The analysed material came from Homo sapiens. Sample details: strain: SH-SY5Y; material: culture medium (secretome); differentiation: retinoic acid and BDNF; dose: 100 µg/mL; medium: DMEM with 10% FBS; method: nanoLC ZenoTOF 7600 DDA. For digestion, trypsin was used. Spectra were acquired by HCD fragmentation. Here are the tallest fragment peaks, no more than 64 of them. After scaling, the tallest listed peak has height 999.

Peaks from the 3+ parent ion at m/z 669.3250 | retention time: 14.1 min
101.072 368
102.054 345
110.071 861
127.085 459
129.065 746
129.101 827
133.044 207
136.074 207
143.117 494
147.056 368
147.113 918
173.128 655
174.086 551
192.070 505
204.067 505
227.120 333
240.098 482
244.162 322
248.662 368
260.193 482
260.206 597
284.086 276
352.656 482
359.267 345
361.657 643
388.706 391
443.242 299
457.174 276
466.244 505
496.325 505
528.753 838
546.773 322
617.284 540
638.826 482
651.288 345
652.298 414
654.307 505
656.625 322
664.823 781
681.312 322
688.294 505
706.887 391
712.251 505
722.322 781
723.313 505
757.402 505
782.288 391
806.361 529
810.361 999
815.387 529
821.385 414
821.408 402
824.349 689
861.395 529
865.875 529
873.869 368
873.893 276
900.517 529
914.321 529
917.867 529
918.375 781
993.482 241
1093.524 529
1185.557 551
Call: QQT(fo)QHAVEGDC(cam)DIHVLK (low); else (fo)-QQTQHAVEGDC(cam)DIHVLK (very low)
Same sequence; the site is what is uncertain.
Fragment assignments under the best match:
a1+ 101.072
Imm-E 102.054
Imm-H 110.071
y1-H2O+ 129.101
Imm-C(cam) 133.044
y1+ 147.113
b2-NH3+ 240.098
y4++ 248.662
y2+ 260.193
b6-H2O++ 352.656
y3+ 359.267
y4+ 496.325
y9++ 528.753
b5+ 651.288
b6+ 722.322
b7+ 821.385
b14++ 824.349
b15++ 873.869
y10+ 1185.557